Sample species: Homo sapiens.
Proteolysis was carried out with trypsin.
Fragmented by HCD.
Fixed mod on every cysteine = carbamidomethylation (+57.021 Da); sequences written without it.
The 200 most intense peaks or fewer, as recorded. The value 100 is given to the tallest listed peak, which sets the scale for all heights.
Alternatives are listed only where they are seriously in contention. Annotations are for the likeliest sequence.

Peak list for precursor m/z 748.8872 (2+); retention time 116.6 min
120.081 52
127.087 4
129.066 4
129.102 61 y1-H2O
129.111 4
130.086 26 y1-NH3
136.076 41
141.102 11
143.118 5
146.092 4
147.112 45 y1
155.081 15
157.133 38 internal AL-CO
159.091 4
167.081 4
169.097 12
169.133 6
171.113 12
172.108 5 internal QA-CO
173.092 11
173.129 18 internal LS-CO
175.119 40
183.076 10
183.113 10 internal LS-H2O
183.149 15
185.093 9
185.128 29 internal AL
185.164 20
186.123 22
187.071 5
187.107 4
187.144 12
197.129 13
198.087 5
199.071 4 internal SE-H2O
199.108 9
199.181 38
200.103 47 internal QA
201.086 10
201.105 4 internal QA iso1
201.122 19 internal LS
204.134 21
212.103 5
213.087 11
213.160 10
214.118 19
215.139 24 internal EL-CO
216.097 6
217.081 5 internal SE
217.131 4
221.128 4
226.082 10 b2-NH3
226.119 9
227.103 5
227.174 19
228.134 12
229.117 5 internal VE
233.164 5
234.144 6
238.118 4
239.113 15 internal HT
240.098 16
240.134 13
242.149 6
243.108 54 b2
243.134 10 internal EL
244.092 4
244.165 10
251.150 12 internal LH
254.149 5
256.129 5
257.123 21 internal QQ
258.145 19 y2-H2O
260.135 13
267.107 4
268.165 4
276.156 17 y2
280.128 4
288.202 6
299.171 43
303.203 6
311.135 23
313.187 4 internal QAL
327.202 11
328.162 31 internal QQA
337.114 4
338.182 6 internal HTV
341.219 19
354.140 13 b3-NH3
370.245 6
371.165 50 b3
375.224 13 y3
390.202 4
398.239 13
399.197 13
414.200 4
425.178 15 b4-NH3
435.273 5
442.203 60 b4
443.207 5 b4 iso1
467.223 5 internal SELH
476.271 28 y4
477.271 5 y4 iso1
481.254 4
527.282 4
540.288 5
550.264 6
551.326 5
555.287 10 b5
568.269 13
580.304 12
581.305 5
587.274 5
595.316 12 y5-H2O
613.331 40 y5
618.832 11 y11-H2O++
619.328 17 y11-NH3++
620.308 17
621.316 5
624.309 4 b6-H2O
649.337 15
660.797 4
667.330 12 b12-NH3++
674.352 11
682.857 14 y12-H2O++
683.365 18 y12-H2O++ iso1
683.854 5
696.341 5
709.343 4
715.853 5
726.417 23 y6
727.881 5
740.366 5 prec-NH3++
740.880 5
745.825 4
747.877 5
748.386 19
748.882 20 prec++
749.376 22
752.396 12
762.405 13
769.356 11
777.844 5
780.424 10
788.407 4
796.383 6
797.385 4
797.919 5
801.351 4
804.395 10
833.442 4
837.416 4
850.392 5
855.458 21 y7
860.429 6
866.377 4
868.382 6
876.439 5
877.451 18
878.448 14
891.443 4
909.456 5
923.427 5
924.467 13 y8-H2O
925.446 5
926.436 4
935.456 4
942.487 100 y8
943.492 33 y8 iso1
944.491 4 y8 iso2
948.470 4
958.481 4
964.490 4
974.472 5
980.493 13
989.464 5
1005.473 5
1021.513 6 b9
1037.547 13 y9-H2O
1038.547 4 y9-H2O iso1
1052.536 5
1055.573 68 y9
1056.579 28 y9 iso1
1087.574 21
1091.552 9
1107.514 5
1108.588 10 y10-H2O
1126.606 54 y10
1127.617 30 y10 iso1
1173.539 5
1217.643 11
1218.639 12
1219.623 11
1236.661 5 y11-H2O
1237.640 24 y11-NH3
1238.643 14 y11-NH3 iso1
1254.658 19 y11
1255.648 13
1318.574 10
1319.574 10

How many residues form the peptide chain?
13 residues in total.

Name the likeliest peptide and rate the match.
(+43.01)-AQQALSELHTVEK (near certain)

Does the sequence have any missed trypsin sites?
No missed cleavages.

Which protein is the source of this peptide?
E3 ubiquitin-protein ligase UBR4 (UBR4, Q5T4S7), residues 1838 to 1850.

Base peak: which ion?
Peak m/z 942.487 -> y8: the last 8 residues (SELHTVEK), charge 1+.